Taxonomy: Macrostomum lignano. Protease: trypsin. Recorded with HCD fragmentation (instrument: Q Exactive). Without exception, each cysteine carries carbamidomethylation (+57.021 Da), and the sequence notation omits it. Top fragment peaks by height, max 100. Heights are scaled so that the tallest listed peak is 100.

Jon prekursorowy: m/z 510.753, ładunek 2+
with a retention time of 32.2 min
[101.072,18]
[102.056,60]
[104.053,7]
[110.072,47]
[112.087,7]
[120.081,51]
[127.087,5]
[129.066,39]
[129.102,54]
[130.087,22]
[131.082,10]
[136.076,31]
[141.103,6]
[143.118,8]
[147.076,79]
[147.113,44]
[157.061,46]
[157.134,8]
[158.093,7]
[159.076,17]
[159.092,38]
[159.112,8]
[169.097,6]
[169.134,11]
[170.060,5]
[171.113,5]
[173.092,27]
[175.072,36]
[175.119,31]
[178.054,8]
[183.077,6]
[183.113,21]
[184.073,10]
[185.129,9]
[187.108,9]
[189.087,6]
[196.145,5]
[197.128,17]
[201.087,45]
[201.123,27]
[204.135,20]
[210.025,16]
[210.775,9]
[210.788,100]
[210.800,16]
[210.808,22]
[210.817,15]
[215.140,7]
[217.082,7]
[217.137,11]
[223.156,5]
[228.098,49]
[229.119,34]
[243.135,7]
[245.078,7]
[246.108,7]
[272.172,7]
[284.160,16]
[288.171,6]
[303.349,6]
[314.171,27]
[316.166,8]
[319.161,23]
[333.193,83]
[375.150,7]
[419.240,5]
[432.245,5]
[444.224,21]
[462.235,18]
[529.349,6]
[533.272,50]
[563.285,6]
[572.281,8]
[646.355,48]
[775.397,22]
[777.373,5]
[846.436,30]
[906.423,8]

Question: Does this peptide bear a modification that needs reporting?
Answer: Nope.

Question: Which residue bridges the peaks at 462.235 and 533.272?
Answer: Here the gap is 71.037, a match for alanine (A) with its residue mass of 71.037.

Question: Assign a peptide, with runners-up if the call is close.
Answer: {"SSAEIAEWK": "99%"}

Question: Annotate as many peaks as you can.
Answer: E immonium at 102.06 | y1-H2O at 129.10 | y1-NH3 at 130.09 | a2 at 147.08 | y1 at 147.11 | b2-H2O at 157.06 | W immonium at 159.09 | b2 at 175.07 | b3-H2O at 228.10 | b3 at 246.11 | AEI internal at 314.17 | y2-NH3 at 316.17 | y2 at 333.19 | b4 at 375.15 | y3-H2O at 444.22 | y3 at 462.24 | y4 at 533.27 | y5 at 646.36 | y6 at 775.40 | y7 at 846.44

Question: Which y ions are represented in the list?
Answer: y1, y2, y3, y4, y5, y6 and y7.

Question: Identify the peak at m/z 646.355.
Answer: For m/z 646.355, the assignment is y5: the last 5 residues (IAEWK), charge 1+.

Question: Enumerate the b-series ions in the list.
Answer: b2, b3 and b4.